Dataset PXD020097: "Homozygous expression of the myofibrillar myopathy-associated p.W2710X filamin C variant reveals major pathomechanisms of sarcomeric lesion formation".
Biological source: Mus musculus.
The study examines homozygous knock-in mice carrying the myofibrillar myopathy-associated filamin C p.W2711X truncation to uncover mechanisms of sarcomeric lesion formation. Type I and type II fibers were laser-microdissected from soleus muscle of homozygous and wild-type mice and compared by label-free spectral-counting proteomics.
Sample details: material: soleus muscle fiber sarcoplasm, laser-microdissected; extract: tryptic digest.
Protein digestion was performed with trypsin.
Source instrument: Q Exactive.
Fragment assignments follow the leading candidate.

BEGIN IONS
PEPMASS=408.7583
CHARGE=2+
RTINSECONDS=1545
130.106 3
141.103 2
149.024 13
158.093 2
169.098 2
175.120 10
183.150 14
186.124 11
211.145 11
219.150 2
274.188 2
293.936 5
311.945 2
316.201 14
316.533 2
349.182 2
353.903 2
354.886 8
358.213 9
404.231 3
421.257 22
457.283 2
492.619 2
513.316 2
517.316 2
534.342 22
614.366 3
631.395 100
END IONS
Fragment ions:
  158.093 y1-17
  169.098 b2-17
  175.120 y1
  183.150 internal-PL-28
  186.124 b2
  211.145 internal-PL
  274.188 y2
  316.201 y5^2+
  358.213 internal-PLF
  404.231 y3-17
  421.257 y3
  457.283 internal-PLFV
  517.316 y4-17
  534.342 y4
  614.366 y5-17
  631.395 y5
Call: GKPLFVR
Est. probability: 99%
Calculated monoisotopic mass: 815.5018 Da
Precursor error: +0.4 ppm
Explained intensity: 84%
Bond coverage: 5 of 6
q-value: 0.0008
Residues whose order the peaks leave open: G1-K2